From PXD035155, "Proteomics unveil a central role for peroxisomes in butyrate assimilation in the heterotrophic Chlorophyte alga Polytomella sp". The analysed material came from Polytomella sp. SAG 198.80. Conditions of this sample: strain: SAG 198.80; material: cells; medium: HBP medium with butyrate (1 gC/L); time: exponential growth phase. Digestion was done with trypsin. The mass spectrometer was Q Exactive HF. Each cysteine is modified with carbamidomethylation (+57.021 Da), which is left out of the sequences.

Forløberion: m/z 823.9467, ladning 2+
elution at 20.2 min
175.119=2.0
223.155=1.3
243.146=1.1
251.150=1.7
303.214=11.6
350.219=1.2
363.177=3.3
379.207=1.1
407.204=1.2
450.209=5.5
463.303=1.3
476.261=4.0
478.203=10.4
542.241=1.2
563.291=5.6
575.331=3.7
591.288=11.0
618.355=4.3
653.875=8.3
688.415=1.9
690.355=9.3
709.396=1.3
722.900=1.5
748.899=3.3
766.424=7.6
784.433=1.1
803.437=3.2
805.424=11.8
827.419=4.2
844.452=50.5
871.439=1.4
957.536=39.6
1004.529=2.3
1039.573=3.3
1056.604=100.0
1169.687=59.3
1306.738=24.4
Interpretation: DPQHIVLPESLDKR
Posterior probability: 0.99
Other possibilities: nothing close
Mods: none | Molecular formula: C72H119N21O23 | Monoisotopic mass: 1645.8788 Da | Mass error: +0.0 ppm | Bonds covered: 9 of 13 | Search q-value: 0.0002 | Protein match: Phosphate acetyltransferase (PPAR00522_LOCUS16379, A0A7S0VCB8) | Order taken from the database: P2-Q3, P8-E9, S10-D12
Ions assigned:
* 175.12 = y1
* 223.16 = internal HI-CO
* 251.15 = internal HI
* 303.21 = y2
* 350.22 = internal HIV
* 363.18 = internal PQH
* 379.21 = internal QHI
* 450.21 = a4
* 463.30 = internal HIVL
* 476.26 = internal PQHI
* 478.20 = b4
* 542.24 = internal PESLD
* 563.29 = a5
* 575.33 = internal PQHIV
* 591.29 = b5
* 618.36 = y5
* 653.88 = y11++
* 688.42 = internal PQHIVL
* 690.36 = b6
* 709.40 = y12-NH3++
* 766.42 = y13++
* 803.44 = b7
* 827.42 = y7-NH3
* 844.45 = y7
* 957.54 = y8
* 1039.57 = y9-NH3
* 1056.60 = y9
* 1169.69 = y10
* 1306.74 = y11